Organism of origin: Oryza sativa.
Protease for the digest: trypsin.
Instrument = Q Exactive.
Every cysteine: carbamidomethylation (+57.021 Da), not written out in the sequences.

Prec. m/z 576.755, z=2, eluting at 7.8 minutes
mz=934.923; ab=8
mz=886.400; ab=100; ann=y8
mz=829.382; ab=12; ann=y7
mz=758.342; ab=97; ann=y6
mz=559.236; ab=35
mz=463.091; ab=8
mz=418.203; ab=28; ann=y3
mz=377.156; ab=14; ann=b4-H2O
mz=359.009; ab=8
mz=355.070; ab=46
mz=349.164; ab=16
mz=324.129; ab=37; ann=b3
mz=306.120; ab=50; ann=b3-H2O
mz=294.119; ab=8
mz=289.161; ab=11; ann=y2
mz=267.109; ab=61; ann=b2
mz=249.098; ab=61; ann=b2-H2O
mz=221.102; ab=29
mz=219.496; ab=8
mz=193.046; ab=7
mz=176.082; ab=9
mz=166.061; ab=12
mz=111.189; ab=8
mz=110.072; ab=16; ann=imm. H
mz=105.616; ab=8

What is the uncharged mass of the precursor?
Multiplying (m/z − 1.00728) by 2 gives a neutral mass of 1151.495 Da.

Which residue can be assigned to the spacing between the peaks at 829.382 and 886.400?
Between the peaks lies a gap of 57.018, matching glycine (G), for which the residue mass is 57.021.

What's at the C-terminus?
R (arginine).

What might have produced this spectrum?
1. EHGAPQDENR	secure, 99%

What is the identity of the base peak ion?
The identity of the m/z 886.400 peak is y8: the last 8 residues (GAPQDENR), charge 1+.

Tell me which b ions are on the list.
b2 and b3.